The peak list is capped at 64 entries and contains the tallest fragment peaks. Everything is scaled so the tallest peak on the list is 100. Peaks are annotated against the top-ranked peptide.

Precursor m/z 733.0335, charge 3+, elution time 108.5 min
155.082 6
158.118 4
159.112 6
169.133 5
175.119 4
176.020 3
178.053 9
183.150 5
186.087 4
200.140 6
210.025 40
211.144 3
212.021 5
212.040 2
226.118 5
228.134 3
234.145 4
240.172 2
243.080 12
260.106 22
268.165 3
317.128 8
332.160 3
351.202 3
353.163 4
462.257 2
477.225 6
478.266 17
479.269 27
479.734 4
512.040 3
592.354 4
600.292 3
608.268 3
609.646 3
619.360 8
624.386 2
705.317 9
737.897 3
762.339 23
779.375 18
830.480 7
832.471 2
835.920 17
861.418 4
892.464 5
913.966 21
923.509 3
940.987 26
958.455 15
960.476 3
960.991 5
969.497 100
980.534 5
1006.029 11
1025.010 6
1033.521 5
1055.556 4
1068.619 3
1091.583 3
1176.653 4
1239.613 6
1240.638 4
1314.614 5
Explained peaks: [(969.497, "y19++"), (940.987, "y18++"), (762.339, "y8"), (260.106, "b2"), (779.375, "y15++"), (835.920, "y16++"), (958.455, "y10"), (243.080, "b2-NH3"), (705.317, "y7"), (317.128, "b3"), (1025.010, "y20-NH3++"), (477.225, "y5"), (155.082, "GP internal"), (226.118, "QP internal"), (183.150, "PI-CO internal"), (1033.521, "y20++"), (960.991, "y19-NH3++"), (980.534, "b9"), (1314.614, "y13"), (892.464, "y17++"), (353.163, "y7++"), (479.734, "y10++"), (175.119, "y1"), (186.087, "QG internal"), (211.144, "PI internal"), (351.202, "PVGP internal"), (268.165, "GPI internal"), (608.268, "y6")]
Top hit: MQGPIISRPMQPVGPMGGMGR (almost certain, 99%)
Modifications: none | Chemical formula: C92H157N29O25S4 | Error: -0.1 ppm | Intensity explained: 58% | Observed mass: 2196.079 Da | Order taken from the database: S7-R8, M10-Q11, P12-V13, G17-G20

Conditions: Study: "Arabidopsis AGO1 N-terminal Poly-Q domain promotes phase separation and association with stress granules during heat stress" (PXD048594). Origin (species): Arabidopsis thaliana. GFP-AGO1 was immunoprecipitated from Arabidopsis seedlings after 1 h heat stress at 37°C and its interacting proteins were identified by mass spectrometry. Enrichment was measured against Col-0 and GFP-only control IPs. Sample conditions: material: seedlings, GFP immunoprecipitate. Proteins were subjected to digestion with trypsin. The measurements were made on Q Exactive Plus.